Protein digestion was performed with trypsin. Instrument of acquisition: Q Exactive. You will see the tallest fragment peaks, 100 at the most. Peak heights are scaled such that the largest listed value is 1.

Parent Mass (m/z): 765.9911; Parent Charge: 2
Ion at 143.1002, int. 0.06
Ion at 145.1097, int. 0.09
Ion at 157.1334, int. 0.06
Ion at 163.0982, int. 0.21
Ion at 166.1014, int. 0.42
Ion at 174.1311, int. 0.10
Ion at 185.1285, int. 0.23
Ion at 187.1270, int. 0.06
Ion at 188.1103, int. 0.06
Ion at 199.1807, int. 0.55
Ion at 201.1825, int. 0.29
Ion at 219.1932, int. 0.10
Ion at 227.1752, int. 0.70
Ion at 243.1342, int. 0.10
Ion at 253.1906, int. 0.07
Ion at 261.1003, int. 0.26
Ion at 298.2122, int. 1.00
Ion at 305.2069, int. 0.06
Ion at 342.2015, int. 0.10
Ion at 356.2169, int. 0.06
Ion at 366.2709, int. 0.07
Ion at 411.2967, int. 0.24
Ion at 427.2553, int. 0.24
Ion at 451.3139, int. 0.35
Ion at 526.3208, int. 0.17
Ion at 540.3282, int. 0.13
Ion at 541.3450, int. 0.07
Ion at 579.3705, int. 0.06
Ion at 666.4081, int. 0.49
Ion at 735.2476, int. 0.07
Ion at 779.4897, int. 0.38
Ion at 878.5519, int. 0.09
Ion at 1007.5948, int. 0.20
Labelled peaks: b3 (298.21), b2 (227.18), a2 (199.18), y3 (666.41), y4 (779.49), y1 (451.31), int. ALLE (427.26), b4 (411.30), int. IA (185.13), y6 (1007.59), int. LE (243.13), int. LEV (342.20), y5 (878.55), int. LLE (356.22), y2 (579.37), int. IA-CO (157.13)
Top candidate: LIALLEVLSQK[iTRAQ8plex], probability 99%
Molecular formula: C64[13C]7H127N16[15N]O19
Calculated mass: 1529.9699 Da
Precursor mass error: -1.5 ppm
Intensity explained: 68%
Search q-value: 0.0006
Observed mass: 1529.968 Da